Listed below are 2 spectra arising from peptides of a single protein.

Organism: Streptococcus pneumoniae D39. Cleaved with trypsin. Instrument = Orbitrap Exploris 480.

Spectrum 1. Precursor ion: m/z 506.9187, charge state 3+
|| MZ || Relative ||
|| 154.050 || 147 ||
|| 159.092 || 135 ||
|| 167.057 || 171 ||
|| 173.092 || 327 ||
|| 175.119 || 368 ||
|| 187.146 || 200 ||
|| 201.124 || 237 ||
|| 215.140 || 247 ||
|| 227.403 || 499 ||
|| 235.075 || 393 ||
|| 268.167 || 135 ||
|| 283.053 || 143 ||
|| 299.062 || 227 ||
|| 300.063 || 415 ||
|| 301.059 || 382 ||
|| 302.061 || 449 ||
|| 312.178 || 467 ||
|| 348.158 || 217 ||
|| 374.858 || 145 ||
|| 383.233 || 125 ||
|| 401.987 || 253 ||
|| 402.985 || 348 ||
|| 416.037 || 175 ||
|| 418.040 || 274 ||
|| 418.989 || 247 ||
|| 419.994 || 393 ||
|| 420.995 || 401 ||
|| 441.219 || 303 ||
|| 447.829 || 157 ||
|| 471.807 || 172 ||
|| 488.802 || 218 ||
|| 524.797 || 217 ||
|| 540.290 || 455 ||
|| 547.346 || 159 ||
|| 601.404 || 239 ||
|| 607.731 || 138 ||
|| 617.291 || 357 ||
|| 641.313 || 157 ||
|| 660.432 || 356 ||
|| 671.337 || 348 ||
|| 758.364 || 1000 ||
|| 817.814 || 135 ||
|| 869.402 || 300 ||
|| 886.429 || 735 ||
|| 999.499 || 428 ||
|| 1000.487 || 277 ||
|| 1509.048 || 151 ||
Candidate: ATISM(ox)IQSMVEHR - 0.99
Peak annotations:
ion	m/z
b2	173.09
y1	175.12
b3-H2O	268.17
y2	312.18
ISM(ox) internal	348.16
y3	441.22
y4	540.29
y10²⁺	617.29
y5	671.34
y6	758.36
y7-NH3	869.40
y7	886.43
y8	999.50

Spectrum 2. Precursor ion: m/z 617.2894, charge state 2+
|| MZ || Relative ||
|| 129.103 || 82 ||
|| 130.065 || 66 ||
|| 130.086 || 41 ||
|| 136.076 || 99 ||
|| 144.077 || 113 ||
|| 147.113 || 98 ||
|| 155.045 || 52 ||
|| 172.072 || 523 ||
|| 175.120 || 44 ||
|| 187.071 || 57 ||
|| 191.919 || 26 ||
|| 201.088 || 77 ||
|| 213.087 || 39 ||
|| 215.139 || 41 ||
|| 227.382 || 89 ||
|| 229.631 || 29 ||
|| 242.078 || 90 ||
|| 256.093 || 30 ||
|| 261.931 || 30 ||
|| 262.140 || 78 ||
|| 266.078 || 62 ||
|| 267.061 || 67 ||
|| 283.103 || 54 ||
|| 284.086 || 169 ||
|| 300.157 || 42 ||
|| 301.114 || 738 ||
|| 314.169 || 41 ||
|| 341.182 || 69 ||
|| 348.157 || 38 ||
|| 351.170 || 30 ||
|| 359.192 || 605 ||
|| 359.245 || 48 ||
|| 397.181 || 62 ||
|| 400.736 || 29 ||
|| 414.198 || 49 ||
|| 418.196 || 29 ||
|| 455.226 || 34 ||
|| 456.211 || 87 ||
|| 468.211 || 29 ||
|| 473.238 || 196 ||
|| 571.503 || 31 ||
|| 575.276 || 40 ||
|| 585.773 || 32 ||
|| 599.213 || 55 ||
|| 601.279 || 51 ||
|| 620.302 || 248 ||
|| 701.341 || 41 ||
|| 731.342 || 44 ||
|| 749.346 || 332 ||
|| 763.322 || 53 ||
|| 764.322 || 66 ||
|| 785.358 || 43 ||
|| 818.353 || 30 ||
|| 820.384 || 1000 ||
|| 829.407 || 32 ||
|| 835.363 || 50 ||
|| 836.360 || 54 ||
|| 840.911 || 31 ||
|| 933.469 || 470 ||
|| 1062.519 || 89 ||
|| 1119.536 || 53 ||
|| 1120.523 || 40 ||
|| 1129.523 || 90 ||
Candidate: NGEIAEFNPDK - 0.99
Peak annotations:
ion	m/z
y1-H2O	129.10
y1-NH3	130.09
a2	144.08
y1	147.11
b2-NH3	155.05
b2	172.07
GE internal	187.07
AE internal	201.09
PD internal	213.09
y2	262.14
b3-H2O	283.10
b3-NH3	284.09
GEI internal	300.16
b3	301.11
EIA internal	314.17
y3-H2O	341.18
AEF internal	348.16
y3	359.19
b4	414.20
y4-H2O	455.23
y4-NH3	456.21
b5-NH3	468.21
y4	473.24
y5	620.30
y6-H2O	731.34
y6	749.35
y7	820.38
y8	933.47
y9	1062.52
y10	1119.54

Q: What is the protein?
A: ATP-cone domain-containing protein (SPD_0680, A0A0H2ZMP4).

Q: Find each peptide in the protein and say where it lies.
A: NGEIAEFNPDK (7-17), ATISMIQSMVEHR (59-71).

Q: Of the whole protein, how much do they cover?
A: 24 of 112 residues (21%).